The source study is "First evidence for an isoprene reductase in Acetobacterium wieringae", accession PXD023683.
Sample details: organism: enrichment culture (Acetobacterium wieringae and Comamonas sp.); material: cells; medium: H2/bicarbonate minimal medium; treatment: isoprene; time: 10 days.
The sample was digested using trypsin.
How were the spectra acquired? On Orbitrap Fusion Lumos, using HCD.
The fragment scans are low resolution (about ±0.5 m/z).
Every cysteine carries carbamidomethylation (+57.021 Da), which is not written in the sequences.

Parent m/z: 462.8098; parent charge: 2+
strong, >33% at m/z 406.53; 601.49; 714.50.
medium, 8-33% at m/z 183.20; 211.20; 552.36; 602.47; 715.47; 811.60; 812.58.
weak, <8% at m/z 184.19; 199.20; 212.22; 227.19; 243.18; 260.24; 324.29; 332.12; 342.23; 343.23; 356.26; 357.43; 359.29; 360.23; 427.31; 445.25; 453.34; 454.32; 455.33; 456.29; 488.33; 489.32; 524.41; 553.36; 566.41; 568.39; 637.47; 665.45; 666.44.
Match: LPIIEVIK [99%]
Molecular formula: C45H81N9O11; Calculated mass: 923.6056 Da; Intensity explained: 84%; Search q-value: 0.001; Neutral mass: 923.605 Da
Fragment matches:
- 183.20: a_2
- 211.20: b_2
- 260.24: y_2
- 324.29: b_3
- 342.23: y_3-NH3
- 359.29: y_3
- 360.23: y_3 13C
- 406.53: y_7^2+
- 488.33: y_4
- 489.32: y_4 13C
- 566.41: b_5
- 601.49: y_5
- 602.47: y_5 13C
- 665.45: b_6
- 666.44: b_6 13C
- 714.50: y_6
- 715.47: y_6 13C
- 811.60: y_7
- 812.58: y_7 13C